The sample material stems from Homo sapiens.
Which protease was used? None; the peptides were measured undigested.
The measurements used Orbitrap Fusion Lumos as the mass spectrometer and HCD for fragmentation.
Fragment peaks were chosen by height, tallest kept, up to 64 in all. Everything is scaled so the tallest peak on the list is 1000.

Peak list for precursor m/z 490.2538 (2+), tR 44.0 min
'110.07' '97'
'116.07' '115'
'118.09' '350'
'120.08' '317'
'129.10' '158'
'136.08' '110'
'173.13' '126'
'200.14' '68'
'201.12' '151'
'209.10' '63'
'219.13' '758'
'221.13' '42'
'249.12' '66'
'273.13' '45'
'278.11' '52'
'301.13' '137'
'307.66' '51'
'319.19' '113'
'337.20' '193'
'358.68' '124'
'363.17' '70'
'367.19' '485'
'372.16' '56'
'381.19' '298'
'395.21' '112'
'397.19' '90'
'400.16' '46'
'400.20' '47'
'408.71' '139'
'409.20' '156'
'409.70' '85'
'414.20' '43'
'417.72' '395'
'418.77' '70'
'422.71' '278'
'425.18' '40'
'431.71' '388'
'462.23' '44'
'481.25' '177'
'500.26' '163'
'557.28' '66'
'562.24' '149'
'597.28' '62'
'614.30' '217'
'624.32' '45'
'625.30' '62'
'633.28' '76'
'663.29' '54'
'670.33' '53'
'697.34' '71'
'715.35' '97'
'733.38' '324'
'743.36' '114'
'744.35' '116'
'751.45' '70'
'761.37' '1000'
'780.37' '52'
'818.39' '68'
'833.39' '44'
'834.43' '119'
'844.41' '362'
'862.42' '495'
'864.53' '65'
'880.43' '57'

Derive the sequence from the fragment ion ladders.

The precursor is at m/z 490.2538, its charge is 2+, and its neutral mass is 978.493 Da.

y ions read from the C-terminal end; the starting point is water plus a proton (19.018):
y1 118.09: +99.07 = V
y2 219.13: +101.04 = T
y? 780.37: +561.24 = an unread stretch
Difference between MH+ and the last y ion: 199.13 = tentatively A + K, order unknown

b series, N-terminal residue first, counted from a proton (1.007):
b2 200.14: +199.13 = tentatively A + K, order unknown
b3 337.20: +137.06 = H
b4 500.26: +163.06 = Y
b5 557.28: +57.02 = G
b6 614.30: +57.02 = G
b7 761.37: +147.07 = F
b8 862.42: +101.05 = T
Last b -> MH+ - H2O (whole peptide): 99.07 = V

Sequence with mass gaps: {199.13}HYGGFTV.

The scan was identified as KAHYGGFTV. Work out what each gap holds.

The gap of 199.13 is KA, calculated 199.132.
Calculated mass 978.492 Da; observed 978.493 Da.

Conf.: very high, 99%
What each peak is: [(110.07, "Imm-H"), (118.09, "y1"), (120.08, "Imm-F"), (136.08, "Imm-Y"), (200.14, "b2"), (201.12, "y2-18"), (209.10, "internal-AH"), (219.13, "y2"), (221.13, "internal-FT-28"), (249.12, "internal-FT"), (273.13, "internal-HY-28"), (278.11, "internal-YGG"), (301.13, "internal-HY"), (307.66, "b6^2"), (319.19, "b3-18"), (337.20, "b3"), (363.17, "internal-GGFT"), (372.16, "internal-AHY"), (381.19, "b7^2"), (422.71, "b8-18^2"), (425.18, "internal-YGGF"), (431.71, "b8^2"), (462.23, "y5-18"), (481.25, "prec-18^2"), (500.26, "b4"), (557.28, "b5"), (597.28, "b6-17"), (614.30, "b6"), (625.30, "y6-18"), (733.38, "a7"), (743.36, "b7-18"), (744.35, "b7-17"), (761.37, "b7"), (780.37, "y7"), (833.39, "y8-18"), (834.43, "a8"), (844.41, "b8-18"), (862.42, "b8")]